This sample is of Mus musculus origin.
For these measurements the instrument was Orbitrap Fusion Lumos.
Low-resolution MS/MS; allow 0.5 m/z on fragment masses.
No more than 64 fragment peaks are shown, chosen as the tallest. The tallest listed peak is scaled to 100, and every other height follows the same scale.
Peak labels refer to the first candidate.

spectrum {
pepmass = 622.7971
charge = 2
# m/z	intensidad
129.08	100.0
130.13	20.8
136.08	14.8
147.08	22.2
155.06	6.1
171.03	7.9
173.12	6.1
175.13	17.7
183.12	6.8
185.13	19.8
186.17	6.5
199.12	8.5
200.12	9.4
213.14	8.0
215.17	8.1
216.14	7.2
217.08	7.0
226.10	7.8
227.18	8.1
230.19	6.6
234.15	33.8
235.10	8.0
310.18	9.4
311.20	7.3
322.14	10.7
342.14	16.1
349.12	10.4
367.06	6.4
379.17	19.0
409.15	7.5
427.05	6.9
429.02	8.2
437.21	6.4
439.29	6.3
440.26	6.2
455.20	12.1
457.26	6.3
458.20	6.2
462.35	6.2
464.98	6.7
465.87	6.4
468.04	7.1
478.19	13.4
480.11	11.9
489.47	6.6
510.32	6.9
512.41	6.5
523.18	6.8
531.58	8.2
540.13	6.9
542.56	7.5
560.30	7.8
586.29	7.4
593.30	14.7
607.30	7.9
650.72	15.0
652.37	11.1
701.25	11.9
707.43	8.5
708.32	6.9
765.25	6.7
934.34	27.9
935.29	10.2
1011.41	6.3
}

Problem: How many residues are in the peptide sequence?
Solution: It has 11 residues.

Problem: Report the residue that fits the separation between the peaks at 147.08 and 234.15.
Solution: Here the gap is 87.07, a match for serine (S) with its residue mass of 87.03.

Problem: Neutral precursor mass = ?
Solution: 1243.580 Da, from (m/z − 1.00728) × 2.

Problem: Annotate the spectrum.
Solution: y1-H2O (129.08), y1 (147.08), a2 (155.06), b2 (183.12), y2 (234.15), y3 (349.12), y4 (480.11), b5 (523.18), y5 (593.30), b6 (652.37), b7 (765.25), y8 (934.34), y8 isotope (935.29), b9 (1011.41)

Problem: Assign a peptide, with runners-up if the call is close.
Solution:
1. [Dehydrated]-EAKPDELMDSK (99%)

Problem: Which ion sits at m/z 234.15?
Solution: The identity of the m/z 234.15 peak is y2: the last 2 residues (SK), charge 1+.

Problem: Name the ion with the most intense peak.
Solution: The ion observed at m/z 129.08 is y1-H2O. It represents the last residue (K), charge 1+ after loss of water.